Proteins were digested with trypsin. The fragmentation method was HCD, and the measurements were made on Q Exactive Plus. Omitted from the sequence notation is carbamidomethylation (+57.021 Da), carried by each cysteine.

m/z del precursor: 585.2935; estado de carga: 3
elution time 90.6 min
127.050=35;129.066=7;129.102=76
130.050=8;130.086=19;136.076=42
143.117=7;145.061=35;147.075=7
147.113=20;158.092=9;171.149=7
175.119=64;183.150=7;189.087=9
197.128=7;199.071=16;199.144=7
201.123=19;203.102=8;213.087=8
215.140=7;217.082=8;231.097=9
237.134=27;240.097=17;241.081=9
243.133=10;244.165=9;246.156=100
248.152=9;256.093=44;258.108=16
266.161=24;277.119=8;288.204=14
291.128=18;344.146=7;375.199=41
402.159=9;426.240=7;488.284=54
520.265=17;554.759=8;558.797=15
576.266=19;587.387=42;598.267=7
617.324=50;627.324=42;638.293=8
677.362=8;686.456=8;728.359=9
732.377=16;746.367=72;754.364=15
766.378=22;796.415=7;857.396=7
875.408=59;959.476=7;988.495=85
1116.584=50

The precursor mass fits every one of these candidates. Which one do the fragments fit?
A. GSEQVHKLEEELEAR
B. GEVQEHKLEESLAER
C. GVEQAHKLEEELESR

Answer A: GSEQVHKLEEELEAR. Matched b and y ion counts: 15 for A, 3 for B and 1 for C.

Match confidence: 99%
Fragment ions: 127.050: b2-18; 145.061: b2; 158.092: y1-17; 175.119: y1; 189.087: SE-28 internal; 199.071: SE-18 internal; 215.140: LE-28 internal; 217.082: SE internal; 237.134: VH internal; 240.097: EQ-18 internal; 243.133: LE internal; 246.156: y2; 256.093: b3-18; 258.108: EQ internal; 266.161: HK internal; 375.199: y3; 402.159: b4; 488.284: y4; 558.797: y9^2; 617.324: y5; 627.324: y10^2; 638.293: b6; 728.359: y6-18; 732.377: y12-17^2; 746.367: y6; 766.378: b7; 796.415: y13-18^2; 857.396: y7-18; 875.408: y7; 988.495: y8; 1116.584: y9